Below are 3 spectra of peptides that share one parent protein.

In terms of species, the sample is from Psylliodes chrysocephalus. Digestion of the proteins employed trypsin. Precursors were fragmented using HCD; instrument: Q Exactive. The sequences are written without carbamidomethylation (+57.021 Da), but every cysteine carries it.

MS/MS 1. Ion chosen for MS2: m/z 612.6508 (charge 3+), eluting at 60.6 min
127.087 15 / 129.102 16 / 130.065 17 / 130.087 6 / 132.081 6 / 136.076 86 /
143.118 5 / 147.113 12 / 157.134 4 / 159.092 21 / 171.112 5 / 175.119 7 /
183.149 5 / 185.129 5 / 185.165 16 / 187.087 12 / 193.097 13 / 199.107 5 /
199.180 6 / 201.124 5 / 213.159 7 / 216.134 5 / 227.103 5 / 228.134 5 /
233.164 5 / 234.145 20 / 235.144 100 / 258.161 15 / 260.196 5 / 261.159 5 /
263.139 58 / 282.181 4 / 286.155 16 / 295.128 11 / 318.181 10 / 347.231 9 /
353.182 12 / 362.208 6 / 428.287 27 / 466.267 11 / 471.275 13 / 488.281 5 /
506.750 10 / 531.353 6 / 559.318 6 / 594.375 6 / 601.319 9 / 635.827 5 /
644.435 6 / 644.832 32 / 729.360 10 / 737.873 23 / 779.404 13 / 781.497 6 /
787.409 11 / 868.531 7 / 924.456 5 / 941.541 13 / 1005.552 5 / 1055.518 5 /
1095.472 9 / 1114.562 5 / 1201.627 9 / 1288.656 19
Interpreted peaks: y1 (147.113); y2 (234.145); y3 (347.231); y5 (531.353); y6 (644.435); y7 (781.497); y8 (868.531); y11 (1201.627); y11(2+) (601.319); y12 (1288.656); y12(2+) (644.832); y13(2+) (737.873); y14(2+) (787.409); b2 (263.139); b3 (362.208); y1-H2O (129.102); y1-NH3 (130.087); y2-H2O (216.134); y12-H2O(2+) (635.827); y13-NH3(2+) (729.360); a2 (235.144); int(LA-CO) (157.134); int(LA) (185.129); int(LS) (201.124); int(VW-CO) (258.161); int(VW) (286.155); Y immonium (136.076); W immonium (159.092)
Best candidate: YVVWSSDMSHLALLSK
Estimated confidence: firm

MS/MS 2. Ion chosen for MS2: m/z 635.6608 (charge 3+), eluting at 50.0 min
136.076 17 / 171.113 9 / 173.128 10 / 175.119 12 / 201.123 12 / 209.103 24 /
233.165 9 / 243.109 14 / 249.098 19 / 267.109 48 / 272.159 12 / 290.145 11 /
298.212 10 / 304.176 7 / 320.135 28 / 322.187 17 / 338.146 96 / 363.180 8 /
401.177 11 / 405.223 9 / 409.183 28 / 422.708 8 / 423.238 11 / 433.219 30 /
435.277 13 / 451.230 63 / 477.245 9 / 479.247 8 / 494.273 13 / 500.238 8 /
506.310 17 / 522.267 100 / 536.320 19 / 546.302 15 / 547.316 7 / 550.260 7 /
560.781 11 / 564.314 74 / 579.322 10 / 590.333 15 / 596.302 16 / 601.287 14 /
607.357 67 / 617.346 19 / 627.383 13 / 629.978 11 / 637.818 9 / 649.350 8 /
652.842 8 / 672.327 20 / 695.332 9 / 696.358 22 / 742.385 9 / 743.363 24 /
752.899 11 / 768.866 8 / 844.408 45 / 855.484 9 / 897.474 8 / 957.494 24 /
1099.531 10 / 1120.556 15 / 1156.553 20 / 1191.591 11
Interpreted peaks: y1 (175.119); y3 (363.180); y4 (500.238); y6 (672.327); y7 (743.363); y8 (844.408); y8(2+) (422.708); y9 (957.494); y9(2+) (479.247); y10 (1120.556); y10(2+) (560.781); y11 (1191.591); y11(2+) (596.302); y12(2+) (652.842); y13(2+) (696.358); y14(2+) (752.899); b4 (401.177); b6 (601.287); precursor-NH3(3+) (629.978); int(SLA) (272.159); Y immonium (136.076)
Best candidate: ASNQLSLAYLTAATHGMR
Estimated confidence: firm

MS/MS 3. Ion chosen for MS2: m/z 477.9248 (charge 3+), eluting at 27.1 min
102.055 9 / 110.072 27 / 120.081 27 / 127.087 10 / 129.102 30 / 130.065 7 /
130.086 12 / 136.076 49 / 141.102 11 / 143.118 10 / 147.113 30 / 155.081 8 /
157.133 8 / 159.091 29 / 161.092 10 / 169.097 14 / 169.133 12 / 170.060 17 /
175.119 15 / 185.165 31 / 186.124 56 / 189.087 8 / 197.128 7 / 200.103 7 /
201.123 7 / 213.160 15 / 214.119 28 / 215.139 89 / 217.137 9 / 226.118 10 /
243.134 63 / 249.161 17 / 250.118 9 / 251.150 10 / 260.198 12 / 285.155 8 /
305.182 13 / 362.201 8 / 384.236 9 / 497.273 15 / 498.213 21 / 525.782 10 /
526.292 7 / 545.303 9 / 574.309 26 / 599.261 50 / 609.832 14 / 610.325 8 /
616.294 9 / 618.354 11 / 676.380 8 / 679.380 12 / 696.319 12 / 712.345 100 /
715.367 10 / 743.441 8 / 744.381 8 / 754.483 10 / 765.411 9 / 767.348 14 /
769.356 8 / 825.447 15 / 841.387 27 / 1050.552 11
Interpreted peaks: y1 (147.113); y2 (260.198); y7 (825.447); y9(2+) (497.273); y10 (1050.552); y10(2+) (525.782); y11(2+) (574.309); y12(2+) (609.832); b2 (214.119); b3 (285.155); y1-H2O (129.102); y1-NH3 (130.086); a2 (186.124); int(APG) (226.118); E immonium (102.055); H immonium (110.072)
Best candidate: NVAPGPAGLEEHLK
Estimated confidence: firm

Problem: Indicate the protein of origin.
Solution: Coatomer subunit alpha (PSYICH_LOCUS14962, A0A9P0GIN8).

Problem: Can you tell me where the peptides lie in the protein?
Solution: NVAPGPAGLEEHLK (171-184), YVVWSSDMSHLALLSK (496-511), ASNQLSLAYLTAATHGMR (754-771).

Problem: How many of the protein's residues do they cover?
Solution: 48 of 1220 residues (4%).